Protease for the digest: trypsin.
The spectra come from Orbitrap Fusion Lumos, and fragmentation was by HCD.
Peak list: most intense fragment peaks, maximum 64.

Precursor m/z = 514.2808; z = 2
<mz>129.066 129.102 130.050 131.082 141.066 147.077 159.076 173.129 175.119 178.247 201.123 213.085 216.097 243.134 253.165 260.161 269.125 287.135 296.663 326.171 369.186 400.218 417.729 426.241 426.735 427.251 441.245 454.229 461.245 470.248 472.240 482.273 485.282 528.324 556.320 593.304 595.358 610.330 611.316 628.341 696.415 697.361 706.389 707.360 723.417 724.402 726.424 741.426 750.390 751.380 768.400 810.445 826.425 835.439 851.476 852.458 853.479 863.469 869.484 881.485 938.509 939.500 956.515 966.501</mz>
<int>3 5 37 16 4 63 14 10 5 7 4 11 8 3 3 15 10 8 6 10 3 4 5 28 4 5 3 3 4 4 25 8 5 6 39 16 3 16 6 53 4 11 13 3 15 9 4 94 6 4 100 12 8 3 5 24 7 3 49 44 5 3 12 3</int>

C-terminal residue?
Q = glutamine.

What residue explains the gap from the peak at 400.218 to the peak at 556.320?
It works out to 156.102, which fits arginine (R) (residue mass 156.101).

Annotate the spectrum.
b7	768.400
y6	741.426
y1	147.077
y5	628.341
y7	869.484
b8	881.485
b5	556.320
y1-17	130.050
y7-18^2	426.241
y4	472.240
y7-17	852.458
y5-18	610.330
a2	131.082
y6-18	723.417
y2	260.161
b2	159.076
y8	956.515
internal PD	213.085
b3-18	269.125
internal PDL	326.171
y6-17	724.402
internal LRPD	482.273
b3	287.135
internal SQ	216.097
y5-17	611.316
a5	528.324
b7-18	750.390
internal SQLR	485.282
y8-18	938.509
y7-18	851.476
b2-18	141.066
y7-17^2	426.735
b4	400.218
y8-17^2	470.248
b7-17	751.380
y1-18	129.066
internal RPD	369.186
y2-17	243.134
b8-18	863.469
b8^2	441.245
y4-18	454.229

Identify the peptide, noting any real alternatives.
ASQLRPDLQ (confident, 99%)